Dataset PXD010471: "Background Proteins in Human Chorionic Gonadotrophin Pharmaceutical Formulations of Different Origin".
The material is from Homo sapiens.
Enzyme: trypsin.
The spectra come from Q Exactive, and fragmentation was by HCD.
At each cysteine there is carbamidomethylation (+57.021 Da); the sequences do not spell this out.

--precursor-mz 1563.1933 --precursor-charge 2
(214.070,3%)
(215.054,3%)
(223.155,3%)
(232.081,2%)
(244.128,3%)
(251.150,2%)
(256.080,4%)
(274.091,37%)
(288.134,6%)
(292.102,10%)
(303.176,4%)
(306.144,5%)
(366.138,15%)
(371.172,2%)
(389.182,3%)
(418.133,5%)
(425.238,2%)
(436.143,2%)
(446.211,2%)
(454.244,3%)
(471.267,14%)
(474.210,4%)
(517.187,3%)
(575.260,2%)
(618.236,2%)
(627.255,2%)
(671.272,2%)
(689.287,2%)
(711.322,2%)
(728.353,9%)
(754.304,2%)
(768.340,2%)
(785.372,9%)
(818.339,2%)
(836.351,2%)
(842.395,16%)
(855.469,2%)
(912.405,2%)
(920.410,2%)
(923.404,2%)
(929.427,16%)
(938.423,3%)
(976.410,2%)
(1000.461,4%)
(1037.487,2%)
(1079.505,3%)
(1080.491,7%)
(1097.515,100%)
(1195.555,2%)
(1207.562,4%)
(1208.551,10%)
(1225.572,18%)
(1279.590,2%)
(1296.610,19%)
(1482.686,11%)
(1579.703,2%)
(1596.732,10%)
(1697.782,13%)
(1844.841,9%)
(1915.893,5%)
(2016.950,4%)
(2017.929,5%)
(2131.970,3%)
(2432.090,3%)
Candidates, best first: {"GFTWTTGDQDTAFTNWAQPASGGPCPAQR": "99%"}
Modifications: only the fixed ones
Formula: C136H193N39O45S
Calculated monoisotopic mass: 3124.3733 Da
Precursor mass error: -0.4 ppm
Matched intensity: 72%
Backbone bonds with an ion: 19 of 28
Protein's organism: Homo sapiens
Measured neutral mass: 3124.372 Da
Residues the ladder does not order: G1-T3, W4-T6, G7-Q9, P24-C25, P26-A27, Q28-R29
Peak labels: 288.134 b3-H2O+ | 303.176 y2+ | 306.144 b3+ | 371.172 int. TWT-H2O | 389.182 int. TWT | 454.244 y4-NH3+ | 471.267 y4+ | 474.210 b4-H2O+ | 575.260 b5-H2O+ | 711.322 y6-NH3+ | 728.353 y6+ | 768.340 y7-NH3+ | 785.372 y7+ | 842.395 y8+ | 912.405 y9-NH3+ | 929.427 y9+ | 976.410 b9-H2O+ | 1000.461 y10+ | 1079.505 y11-H2O+ | 1080.491 y11-NH3+ | 1097.515 y11+ | 1207.562 y12-H2O+ | 1208.551 y12-NH3+ | 1225.572 y12+ | 1279.590 y13-NH3+ | 1296.610 y13+ | 1482.686 y14+ | 1579.703 y15-NH3+ | 1596.732 y15+ | 1697.782 y16+ | 1844.841 y17+ | 1915.893 y18+ | 2016.950 y19+ | 2131.970 y20+ | 2432.090 y23+